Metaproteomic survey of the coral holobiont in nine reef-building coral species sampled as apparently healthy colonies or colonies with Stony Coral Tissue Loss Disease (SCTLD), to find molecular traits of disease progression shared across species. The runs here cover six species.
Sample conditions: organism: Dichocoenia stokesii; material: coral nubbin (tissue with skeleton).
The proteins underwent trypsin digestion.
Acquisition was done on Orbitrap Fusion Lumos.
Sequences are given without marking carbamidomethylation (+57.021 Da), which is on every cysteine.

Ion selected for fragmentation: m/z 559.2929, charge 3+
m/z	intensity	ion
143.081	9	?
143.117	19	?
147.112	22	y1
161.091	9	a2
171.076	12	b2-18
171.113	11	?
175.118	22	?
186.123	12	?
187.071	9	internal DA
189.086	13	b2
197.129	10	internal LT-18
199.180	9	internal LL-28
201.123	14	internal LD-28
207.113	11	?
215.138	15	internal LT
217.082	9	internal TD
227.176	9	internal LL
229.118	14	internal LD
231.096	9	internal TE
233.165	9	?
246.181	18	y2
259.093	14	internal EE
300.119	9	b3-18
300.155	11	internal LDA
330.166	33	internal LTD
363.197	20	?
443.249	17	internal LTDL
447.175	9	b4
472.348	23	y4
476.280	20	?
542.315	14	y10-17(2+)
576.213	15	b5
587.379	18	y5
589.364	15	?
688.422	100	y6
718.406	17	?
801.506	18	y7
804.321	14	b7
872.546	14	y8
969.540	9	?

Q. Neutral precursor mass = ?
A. The m/z less the proton mass (1.00728), all multiplied by 3, is 1674.857 Da.

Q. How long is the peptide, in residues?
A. Its length is 15 residues.

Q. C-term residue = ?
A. Lysine, written K.

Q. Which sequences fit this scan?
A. STEEELDALTDLLVK [confident]